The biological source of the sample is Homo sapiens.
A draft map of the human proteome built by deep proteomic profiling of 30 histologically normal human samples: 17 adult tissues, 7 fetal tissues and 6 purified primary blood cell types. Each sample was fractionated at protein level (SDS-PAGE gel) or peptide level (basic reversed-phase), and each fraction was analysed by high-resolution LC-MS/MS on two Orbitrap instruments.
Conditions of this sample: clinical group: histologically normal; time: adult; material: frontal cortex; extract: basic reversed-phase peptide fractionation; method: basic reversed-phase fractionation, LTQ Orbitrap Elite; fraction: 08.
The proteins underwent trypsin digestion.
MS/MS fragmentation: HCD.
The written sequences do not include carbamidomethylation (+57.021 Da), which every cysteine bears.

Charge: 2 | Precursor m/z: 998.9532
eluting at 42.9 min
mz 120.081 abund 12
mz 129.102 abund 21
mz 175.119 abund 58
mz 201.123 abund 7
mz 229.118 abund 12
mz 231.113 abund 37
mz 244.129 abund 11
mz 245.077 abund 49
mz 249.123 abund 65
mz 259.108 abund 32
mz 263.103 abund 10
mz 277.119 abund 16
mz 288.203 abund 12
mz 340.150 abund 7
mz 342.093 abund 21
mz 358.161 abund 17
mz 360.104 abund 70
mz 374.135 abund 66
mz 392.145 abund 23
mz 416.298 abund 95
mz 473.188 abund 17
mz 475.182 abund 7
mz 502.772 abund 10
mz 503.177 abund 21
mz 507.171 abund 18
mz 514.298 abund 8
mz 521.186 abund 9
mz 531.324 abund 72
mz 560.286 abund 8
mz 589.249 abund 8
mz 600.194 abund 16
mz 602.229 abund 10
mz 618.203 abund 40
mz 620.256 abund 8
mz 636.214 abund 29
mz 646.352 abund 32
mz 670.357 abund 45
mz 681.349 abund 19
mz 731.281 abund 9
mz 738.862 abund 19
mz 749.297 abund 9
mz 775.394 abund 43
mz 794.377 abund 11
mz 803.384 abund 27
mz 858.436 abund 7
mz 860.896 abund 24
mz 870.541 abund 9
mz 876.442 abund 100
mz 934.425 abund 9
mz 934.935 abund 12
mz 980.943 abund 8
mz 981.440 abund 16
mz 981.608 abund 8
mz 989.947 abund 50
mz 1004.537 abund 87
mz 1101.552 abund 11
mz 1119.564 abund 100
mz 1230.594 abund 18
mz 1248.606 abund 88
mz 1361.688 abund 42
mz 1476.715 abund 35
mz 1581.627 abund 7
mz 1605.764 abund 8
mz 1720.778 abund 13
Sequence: EFDEDLEDKTEN(deam)DKIR
Confidence in the match: confident, 99%
Calculated mass: 1995.8909 Da; Matched intensity: 89%; Protein: Neuronal-specific septin-3 (SEPTIN3, Q9UH03); Position in protein: 240-255; Species: Homo sapiens
Peak assignments: 120.081 immonium F, 175.119 y1, 201.123 internal DL-CO, 229.118 internal DL, 244.129 internal DK, 245.077 internal DE, 249.123 a2, 259.108 b2-H2O, 263.103 internal FD, 277.119 b2, 288.203 y2, 340.150 internal EDL-H2O, 342.093 internal DED-H2O, 358.161 internal EDL, 360.104 internal DED, 374.135 b3-H2O, 392.145 b3, 416.298 y3, 473.188 internal DEDL, 502.772 y8²⁺, 503.177 b4-H2O, 507.171 internal FDED, 514.298 y4-NH3, 521.186 b4, 531.324 y4, 560.286 y9²⁺, 618.203 b5-H2O, 636.214 b5, 646.352 y5, 681.349 y11²⁺, 731.281 b6-H2O, 738.862 y12²⁺, 749.297 b6, 775.394 y6, 794.377 y13-H2O²⁺, 803.384 y13²⁺, 858.436 y7-H2O, 860.896 y14²⁺, 876.442 y7, 934.425 y15²⁺, 934.935 y15²⁺ iso1, 989.947 p-H2O²⁺, 1004.537 y8, 1101.552 y9-H2O, 1119.564 y9, 1230.594 y10-H2O, 1248.606 y10, 1361.688 y11, 1476.715 y12, 1605.764 y13, 1720.778 y14